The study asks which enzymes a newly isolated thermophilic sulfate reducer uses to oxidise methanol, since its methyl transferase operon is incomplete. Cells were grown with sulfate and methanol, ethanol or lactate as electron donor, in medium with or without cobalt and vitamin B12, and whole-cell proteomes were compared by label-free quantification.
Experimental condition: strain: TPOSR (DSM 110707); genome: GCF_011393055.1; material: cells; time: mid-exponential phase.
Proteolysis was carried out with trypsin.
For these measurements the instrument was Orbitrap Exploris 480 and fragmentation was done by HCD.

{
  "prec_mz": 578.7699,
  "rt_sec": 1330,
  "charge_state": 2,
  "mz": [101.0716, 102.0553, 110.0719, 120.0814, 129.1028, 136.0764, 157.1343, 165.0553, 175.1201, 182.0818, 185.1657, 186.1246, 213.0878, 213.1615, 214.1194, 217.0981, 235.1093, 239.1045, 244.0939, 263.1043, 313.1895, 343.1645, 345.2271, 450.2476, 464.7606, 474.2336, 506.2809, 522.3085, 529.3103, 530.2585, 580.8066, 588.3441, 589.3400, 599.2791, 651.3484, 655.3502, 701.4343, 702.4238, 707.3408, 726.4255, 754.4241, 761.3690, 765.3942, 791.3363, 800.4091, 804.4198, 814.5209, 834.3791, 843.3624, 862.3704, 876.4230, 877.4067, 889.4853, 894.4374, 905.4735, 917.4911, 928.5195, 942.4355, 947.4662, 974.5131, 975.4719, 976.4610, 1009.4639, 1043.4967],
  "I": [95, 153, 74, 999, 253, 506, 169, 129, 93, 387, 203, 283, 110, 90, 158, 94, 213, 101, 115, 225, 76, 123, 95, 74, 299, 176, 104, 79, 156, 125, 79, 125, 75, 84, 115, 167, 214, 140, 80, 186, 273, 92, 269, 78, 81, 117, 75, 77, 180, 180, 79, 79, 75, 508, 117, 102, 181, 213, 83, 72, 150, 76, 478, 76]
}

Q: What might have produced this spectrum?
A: FDENERALY, 0.99

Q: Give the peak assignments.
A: y1 = 182.0818 | y4 = 522.3085 | y5 = 651.3484 | y6 = 765.3942 | y7 = 894.4374 | y8 = 1009.4639 | b2 = 263.1043 | b6 = 791.3363 | b7 = 862.3704 | y7-H2O = 876.4230 | y7-NH3 = 877.4067 | a2 = 235.1093 | a7 = 834.3791 | int(EN) = 244.0939 | imm E = 102.0553 | imm F = 120.0814 | imm Y = 136.0764

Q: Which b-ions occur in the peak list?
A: b2, b6 and b7.

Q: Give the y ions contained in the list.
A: y1, y4, y5, y6, y7 and y8.

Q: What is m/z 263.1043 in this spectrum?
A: m/z 263.1043, ion b2, the first 2 residues (FD), charge 1+.

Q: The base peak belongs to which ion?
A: m/z: 120.0814 | Ion: imm F | Description: the immonium ion of phenylalanine